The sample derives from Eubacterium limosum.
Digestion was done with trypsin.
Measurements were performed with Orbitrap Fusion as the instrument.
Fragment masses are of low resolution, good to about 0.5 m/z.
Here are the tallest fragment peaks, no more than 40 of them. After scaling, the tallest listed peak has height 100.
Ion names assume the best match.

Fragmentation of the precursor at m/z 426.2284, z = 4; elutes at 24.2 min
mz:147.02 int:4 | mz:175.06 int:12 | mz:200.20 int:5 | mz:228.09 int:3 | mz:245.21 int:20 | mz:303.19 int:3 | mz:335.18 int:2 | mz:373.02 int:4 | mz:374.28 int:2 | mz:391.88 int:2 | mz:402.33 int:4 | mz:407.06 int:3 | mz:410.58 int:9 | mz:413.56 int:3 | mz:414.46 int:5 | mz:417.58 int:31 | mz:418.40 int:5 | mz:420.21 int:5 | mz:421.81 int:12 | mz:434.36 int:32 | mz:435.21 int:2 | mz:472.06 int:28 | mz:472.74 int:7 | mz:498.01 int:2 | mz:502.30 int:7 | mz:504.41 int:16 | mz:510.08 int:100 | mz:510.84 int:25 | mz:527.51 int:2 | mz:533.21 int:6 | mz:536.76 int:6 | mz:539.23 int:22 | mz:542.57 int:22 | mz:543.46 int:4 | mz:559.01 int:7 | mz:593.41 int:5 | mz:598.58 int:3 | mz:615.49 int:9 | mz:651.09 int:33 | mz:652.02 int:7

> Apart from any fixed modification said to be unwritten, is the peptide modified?
None to report.

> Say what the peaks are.
mz,ion
303.19,y2+
245.21,y4++
502.30,y8++
615.49,y10++
651.09,y11++
539.23,y14+++
402.33,b4+
147.02,a2+
175.06,y1+ or b2+
410.58,y10+++ or b8-NH3++
472.06,y12+++ or y4-NH3+
510.08,y13+++ or b14+++
421.81,precursor-H2O++++

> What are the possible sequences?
{"SSNIALIHYVDGEKR": "high"}

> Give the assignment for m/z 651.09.
The peak at m/z 651.09 is the ion y11++, which here means the last 11 residues (ALIHYVDGEKR), charge 2+.